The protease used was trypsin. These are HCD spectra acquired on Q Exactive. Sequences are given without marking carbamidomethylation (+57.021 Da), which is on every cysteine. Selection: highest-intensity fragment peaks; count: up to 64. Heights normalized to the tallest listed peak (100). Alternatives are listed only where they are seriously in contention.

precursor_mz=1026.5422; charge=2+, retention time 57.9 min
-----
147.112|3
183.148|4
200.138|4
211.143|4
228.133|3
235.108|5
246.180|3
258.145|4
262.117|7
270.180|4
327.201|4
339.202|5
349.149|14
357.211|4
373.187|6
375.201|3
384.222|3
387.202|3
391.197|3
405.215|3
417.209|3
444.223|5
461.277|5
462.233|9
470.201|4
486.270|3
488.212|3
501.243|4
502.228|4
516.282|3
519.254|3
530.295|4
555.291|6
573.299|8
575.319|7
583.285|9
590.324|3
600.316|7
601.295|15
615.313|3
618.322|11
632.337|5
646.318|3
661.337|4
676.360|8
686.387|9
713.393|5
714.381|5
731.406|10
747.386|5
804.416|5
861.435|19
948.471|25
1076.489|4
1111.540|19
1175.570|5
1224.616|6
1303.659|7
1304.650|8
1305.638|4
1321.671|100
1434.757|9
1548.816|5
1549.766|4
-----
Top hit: VGISFNLPLYSGGATNSQVK (weak, 50%); else VGLSFNLPLYSGGATNSQVK (weak, 50%)
I/L variants: identical fragment masses.
Measured neutral mass: 2051.070 Da
Explained peaks (top candidate):
  147.112 y1
  183.148 internal LP-CO
  200.138 internal NL-CO
  211.143 internal LP
  228.133 internal NL
  235.108 internal SF
  246.180 y2
  258.145 internal GIS
  262.117 internal FN
  270.180 b3
  339.202 b4-H2O
  349.149 internal SFN
  357.211 b4
  375.201 internal FNL
  405.215 internal GISF
  462.233 internal ISFN
  486.270 b5-H2O
  575.319 y5
  590.324 a6
  600.316 b6-H2O
  601.295 b6-NH3
  618.322 b6
  661.337 y13++
  676.360 y6
  713.393 b7-H2O
  714.381 b7-NH3
  731.406 b7
  804.416 y8
  861.435 y9
  948.471 y10
  1111.540 y11
  1224.616 y12
  1303.659 y13-H2O
  1304.650 y13-NH3
  1321.671 y13
  1434.757 y14